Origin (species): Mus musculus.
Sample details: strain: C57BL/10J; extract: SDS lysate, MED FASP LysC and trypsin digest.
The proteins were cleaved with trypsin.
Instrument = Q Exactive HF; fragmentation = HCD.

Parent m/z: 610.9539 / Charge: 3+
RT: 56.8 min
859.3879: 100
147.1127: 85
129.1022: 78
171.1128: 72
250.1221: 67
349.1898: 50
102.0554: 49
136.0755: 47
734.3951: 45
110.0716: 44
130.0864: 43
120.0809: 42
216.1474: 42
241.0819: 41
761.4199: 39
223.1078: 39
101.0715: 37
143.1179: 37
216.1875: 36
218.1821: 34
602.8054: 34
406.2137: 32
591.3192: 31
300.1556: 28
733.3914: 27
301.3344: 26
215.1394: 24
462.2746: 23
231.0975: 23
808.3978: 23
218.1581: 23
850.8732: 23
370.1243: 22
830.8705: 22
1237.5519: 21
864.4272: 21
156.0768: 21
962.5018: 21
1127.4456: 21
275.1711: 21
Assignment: IGAQSHGDNSCGIEIVCK
P(correct): 0.99
Share of listed intensity explained: 59% | Protein: Phosphatidylinositol-3-phosphate phosphatase MTMR1 (Mtmr1, Q9Z2C4) | Position in protein: 164-181
Interpreted peaks: 859.39 -> y17(2+); 147.11 -> y1; 129.10 -> y1-H2O; 171.11 -> b2; 250.12 -> y2; 349.19 -> y3; 102.06 -> imm E; 110.07 -> imm H; 130.09 -> y1-NH3; 761.42 -> y7; 101.07 -> imm Q; 143.12 -> a2; 591.32 -> y5; 300.16 -> int GIE; 462.27 -> y4; 850.87 -> y17-NH3(2+); 830.87 -> y16(2+); 1237.55 -> y12; 864.43 -> y8; 1127.45 -> b12